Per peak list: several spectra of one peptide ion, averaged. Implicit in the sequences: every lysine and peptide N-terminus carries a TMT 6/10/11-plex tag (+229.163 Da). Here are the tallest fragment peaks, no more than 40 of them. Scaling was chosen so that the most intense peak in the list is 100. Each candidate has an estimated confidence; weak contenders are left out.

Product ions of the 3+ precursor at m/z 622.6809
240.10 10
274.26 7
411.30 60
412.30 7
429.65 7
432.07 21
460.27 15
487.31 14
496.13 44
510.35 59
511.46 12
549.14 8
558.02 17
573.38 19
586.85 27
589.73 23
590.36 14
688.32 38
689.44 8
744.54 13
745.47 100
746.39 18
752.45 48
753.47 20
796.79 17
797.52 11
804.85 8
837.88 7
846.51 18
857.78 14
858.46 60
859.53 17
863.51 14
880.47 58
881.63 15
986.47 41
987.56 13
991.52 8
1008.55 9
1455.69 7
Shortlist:
1. TEIDGLQQELVHVR (prob. 99%)
Calculated mass: 1865.0210 Da
Intensity explained: 82%
Residues whose order the peaks leave open: T1-E2, E9-L10
Interpreted peaks: y2 = 274.26; y3 = 411.30; y3 13C = 412.30; b6 2+ = 429.65; y11 3+ or y7-H2O 2+ = 432.07; b2 = 460.27; y4 = 510.35; y4 13C = 511.46; b8 2+ = 558.02; b3 = 573.38; y10 2+ = 589.73; b4 = 688.32; b4 13C = 689.44; b5 = 745.47; b5 13C = 746.39; y6 = 752.45; y6 13C = 753.47; b12 2+ = 796.79; b13 2+ = 846.51; b6 = 858.46; b6 13C = 859.53; y7-NH3 = 863.51; y7 = 880.47; y7 13C = 881.63; b7 = 986.47; b7 13C = 987.56; y8-NH3 = 991.52; y8 = 1008.55; b11 = 1455.69

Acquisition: The sample was sourced from Zea mays. Fragmentation technique: CID. Low-resolution MS/MS; allow 0.5 m/z on fragment masses.